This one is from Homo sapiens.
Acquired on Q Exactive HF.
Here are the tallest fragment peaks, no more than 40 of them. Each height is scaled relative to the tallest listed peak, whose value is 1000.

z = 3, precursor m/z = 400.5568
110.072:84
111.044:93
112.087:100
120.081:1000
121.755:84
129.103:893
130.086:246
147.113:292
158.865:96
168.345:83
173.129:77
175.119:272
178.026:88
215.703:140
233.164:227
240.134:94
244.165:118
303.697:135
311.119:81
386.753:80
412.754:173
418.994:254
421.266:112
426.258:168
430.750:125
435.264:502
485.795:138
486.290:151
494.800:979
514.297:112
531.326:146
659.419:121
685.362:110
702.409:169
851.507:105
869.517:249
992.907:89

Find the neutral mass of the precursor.
The value is 1198.649 Da, the product of (m/z − 1.00728) and 3.

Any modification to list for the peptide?
Yes, this peptide carries phosphorylation on S3.

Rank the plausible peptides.
  LFS(+79.97)LKQQKK 99%

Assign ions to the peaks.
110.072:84 [?]
111.044:93 [?]
112.087:100 [?]
120.081:1000 [immonium F]
121.755:84 [?]
129.103:893 [y1-H2O]
130.086:246 [y1-NH3]
147.113:292 [y1]
158.865:96 [?]
168.345:83 [?]
173.129:77 [?]
175.119:272 [?]
178.026:88 [?]
215.703:140 [?]
233.164:227 [a2]
240.134:94 [?]
244.165:118 [?]
303.697:135 [?]
311.119:81 [?]
386.753:80 [y6²⁺]
412.754:173 [?]
418.994:254 [?]
421.266:112 [y7-H3PO4²⁺]
426.258:168 [?]
430.750:125 [?]
435.264:502 [?]
485.795:138 [?]
486.290:151 [?]
494.800:979 [y8-H3PO4²⁺]
514.297:112 [y4-NH3]
531.326:146 [y4]
659.419:121 [y5]
685.362:110 [?]
702.409:169 [?]
851.507:105 [?]
869.517:249 [?]
992.907:89 [?]

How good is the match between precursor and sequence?
Expected m/z 400.5564; deviation +0.9 ppm.

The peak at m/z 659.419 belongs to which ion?
m/z 659.419 is due to y5, that is, the last 5 residues (KQQKK), charge 1+.

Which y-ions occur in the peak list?
y1, y4, y5 and y6.

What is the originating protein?
NEDD8-conjugating enzyme Ubc12 (UBE2M, P61081), residues 4 to 12.